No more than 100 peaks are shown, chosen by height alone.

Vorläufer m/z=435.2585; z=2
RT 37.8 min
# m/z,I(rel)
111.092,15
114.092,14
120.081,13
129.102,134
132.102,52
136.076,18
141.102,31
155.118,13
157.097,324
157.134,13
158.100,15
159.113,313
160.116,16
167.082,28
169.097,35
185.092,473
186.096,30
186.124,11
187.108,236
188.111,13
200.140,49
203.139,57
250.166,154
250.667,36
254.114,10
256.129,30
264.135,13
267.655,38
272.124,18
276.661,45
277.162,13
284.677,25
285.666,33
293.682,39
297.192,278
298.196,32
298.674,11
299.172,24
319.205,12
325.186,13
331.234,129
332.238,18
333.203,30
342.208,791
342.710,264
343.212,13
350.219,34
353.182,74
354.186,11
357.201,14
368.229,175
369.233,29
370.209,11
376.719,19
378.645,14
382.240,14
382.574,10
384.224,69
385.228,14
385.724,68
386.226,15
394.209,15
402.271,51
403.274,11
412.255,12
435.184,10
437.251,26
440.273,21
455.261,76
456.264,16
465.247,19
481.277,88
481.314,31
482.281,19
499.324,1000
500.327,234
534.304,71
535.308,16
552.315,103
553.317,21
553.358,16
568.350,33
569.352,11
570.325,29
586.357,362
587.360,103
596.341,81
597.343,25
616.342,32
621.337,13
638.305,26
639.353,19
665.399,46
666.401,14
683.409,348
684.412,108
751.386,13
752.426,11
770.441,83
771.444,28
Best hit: VSPSPAKAL, probability 99%
Elemental formula: C39H68N10O12; Theoretical neutral mass: 868.5018 Da; Error: +0.7 ppm; Matched intensity: 86%; Cleavages seen: 8 of 8; Order not shown by the fragments: none
Ions assigned: y1-H2O at 114.09, y1 at 132.10, int. SP-CO at 157.10, int. SP-CO iso1 at 158.10, a2 at 159.11, a2 iso1 at 160.12, int. SP-H2O at 167.08, b2-H2O at 169.10, int. SP at 185.09, int. SP iso1 at 186.10, b2 at 187.11, b2 iso1 at 188.11, int. AK at 200.14, y2 at 203.14, y5^2 at 250.17, y5^2 iso1 at 250.67, int. SPS-H2O at 254.11, int. SPA at 256.13, int. SPS at 272.12, y6-H2O^2 at 284.68, y6^2 at 293.68, int. PAK at 297.19, int. PAK iso1 at 298.20, b7-H2O^2 at 325.19, y3 at 331.23, y3 iso1 at 332.24, y7-H2O^2 at 333.20, y7^2 at 342.21, y7^2 iso1 at 342.71, y7^2 iso2 at 343.21, b4-H2O at 353.18, b4-H2O iso1 at 354.19, int. PAKA at 368.23, int. PAKA iso1 at 369.23, y8-H2O^2 at 376.72, int. SPAK at 384.22, int. SPAK iso1 at 385.23, y8^2 at 385.72, y8^2 iso1 at 386.23, y4 at 402.27, y4 iso1 at 403.27, int. PSPAK at 481.28, int. PSPAK iso1 at 482.28, y5 at 499.32, y5 iso1 at 500.33, int. PSPAKA at 552.32, int. PSPAKA iso1 at 553.32, y6-H2O at 568.35, y6-H2O iso1 at 569.35, y6 at 586.36, y6 iso1 at 587.36, y7-H2O at 665.40, y7-H2O iso1 at 666.40, y7 at 683.41, y7 iso1 at 684.41, y8-H2O at 752.43, y8 at 770.44, y8 iso1 at 771.44

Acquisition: The sample was sourced from Homo sapiens. Sample details: extract: HLA-I bound peptides (immunoprecipitation). No protease step here; the peptides were measured undigested. The spectra come from Orbitrap Fusion Lumos, and fragmentation was by HCD.